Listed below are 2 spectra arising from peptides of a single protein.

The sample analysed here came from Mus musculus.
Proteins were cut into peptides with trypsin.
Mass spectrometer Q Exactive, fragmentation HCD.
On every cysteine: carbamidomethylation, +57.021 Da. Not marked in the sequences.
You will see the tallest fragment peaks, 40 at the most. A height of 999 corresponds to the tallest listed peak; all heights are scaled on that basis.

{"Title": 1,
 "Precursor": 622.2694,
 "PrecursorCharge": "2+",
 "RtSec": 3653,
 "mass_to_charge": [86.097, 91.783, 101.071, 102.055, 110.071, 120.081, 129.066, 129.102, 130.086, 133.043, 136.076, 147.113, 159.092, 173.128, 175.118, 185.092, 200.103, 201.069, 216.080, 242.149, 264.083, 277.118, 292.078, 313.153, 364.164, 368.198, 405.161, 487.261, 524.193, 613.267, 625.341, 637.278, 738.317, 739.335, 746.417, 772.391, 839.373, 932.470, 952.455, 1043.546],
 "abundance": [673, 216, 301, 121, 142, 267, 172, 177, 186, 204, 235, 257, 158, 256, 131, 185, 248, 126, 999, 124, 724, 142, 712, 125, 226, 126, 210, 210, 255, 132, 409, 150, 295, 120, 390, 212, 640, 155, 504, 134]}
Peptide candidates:
#1 CMLTTLCCGK	99%
Peaks accounted for: {"a_2": 264.083, "b_2": 292.078, "imm(L/I)": 86.097, "y_7": 839.373, "y_8": 952.455, "y_1": 147.113, "y_4": 524.193, "y_3": 364.164, "b_3": 405.161, "a_1": 133.043, "y_1-NH3": 130.086, "y_1-H2O": 129.102, "y_5": 637.278, "parent-H2O(2+)": 613.267}

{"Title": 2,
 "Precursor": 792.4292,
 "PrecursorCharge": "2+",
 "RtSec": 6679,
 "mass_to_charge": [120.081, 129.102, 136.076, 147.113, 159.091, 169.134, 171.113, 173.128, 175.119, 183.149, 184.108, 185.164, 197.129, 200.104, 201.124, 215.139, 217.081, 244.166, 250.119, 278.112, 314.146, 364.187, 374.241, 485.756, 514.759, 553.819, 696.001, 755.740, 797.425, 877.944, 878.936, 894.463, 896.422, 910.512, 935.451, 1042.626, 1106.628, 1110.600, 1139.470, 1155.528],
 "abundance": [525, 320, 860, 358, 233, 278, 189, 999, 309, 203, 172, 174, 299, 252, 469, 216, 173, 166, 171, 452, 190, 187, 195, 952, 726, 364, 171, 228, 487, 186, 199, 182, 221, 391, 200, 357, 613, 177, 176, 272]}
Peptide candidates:
#1 SIYNPVIYIM(+15.99)LNK	99%
Peaks accounted for: {"a_2": 173.128, "imm(Y)": 136.076, "y_9": 1106.628, "y_6": 797.425, "b_2": 201.124, "y_7": 910.512, "y_9(2+)": 553.819, "y_1": 147.113, "y_9-CH4SO": 1042.626, "y_1-H2O": 129.102, "y_3": 374.241, "b_3": 364.187}

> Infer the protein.
Rhodopsin (Rho, P15409).

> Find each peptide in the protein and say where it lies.
SIYNPVIYIMLNK (299-311), CMLTTLCCGK (316-325).

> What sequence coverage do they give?
23 of its 348 residues (7%).